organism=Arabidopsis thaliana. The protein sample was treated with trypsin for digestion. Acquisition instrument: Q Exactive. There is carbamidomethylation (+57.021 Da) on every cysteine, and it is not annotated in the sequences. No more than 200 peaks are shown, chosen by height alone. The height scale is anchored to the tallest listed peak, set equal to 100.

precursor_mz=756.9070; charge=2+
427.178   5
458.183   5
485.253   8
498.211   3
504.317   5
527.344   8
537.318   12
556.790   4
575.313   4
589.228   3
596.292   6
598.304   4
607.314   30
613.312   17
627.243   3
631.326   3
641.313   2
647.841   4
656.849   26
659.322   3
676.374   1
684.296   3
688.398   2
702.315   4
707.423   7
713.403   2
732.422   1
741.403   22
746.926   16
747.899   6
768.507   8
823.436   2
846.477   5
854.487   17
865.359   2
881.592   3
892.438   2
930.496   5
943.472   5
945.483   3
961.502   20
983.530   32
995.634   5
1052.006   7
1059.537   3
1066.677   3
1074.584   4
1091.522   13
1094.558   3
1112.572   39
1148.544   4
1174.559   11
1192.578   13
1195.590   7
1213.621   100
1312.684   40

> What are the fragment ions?
- y3, 485.253
- y8(2+), 556.790
- y9-18(2+), 598.304
- y9(2+), 607.314
- y4, 613.312
- a6, 631.326
- b6-18, 641.313
- y10-18(2+), 647.841
- y10(2+), 656.849
- b6, 659.322
- y5, 741.403
- p-18(2+), 747.899
- y6, 854.487
- y7, 983.530
- y8-18, 1094.558
- y8, 1112.572
- y9, 1213.621
- y10, 1312.684

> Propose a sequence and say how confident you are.
SLVTEELKQYFR
Certainty: 99%

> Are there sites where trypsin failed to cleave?
The peptide has 1, after K8.